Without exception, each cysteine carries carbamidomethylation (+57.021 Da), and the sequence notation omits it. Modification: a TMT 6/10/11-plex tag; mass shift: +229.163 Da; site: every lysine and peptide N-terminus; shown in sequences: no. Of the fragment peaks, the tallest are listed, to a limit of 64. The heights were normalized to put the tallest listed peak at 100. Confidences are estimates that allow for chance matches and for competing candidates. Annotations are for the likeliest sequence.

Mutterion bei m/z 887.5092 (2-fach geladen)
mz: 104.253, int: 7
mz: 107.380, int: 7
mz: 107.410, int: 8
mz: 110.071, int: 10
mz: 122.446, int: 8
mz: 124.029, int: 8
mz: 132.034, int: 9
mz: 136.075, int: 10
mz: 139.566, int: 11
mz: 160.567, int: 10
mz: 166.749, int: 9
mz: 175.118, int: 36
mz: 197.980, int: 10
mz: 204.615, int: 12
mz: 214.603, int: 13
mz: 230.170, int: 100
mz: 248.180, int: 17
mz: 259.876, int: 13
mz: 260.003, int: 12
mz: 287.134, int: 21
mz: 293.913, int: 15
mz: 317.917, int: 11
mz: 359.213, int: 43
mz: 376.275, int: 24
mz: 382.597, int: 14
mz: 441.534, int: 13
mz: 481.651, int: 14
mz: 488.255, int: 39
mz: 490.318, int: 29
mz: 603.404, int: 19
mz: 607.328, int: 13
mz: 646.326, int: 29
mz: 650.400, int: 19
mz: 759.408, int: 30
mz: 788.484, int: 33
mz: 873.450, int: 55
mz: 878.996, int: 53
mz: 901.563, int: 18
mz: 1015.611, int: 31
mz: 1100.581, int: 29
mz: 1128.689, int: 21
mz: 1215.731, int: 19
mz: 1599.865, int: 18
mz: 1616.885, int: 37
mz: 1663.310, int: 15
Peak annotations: 376.28 (y1); 490.32 (y2); 603.40 (y3); 788.48 (y5); 901.56 (y6); 1015.61 (y7); 1128.69 (y8); 1215.73 (y9); 359.21 (b1); 488.26 (b2); 646.33 (b4); 759.41 (b5); 873.45 (b6); 1100.58 (b8); 879.00 (prec-NH3^2); 230.17 (whole tag)
Peptide call: EEASINLNAINK 0.99
Mods: only the fixed ones
Formula: C71[13C]8H134N18[15N]2O25
Precursor error: +0.0 ppm
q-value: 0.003
From protein: Fructose-bisphosphate aldolase (ALDOA, A0ABI7ZTN8)
Protein positions: 357-368
Taxon: Felis catus
Cleavage: one end was not made by the enzyme
Residues the ladder does not order: none

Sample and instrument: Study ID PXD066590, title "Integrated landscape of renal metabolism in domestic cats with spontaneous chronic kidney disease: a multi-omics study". The sample originates from Felis catus. Sample conditions: material: kidney cortex. Protein digestion was performed with trypsin. The instrument used was Orbitrap Fusion Lumos.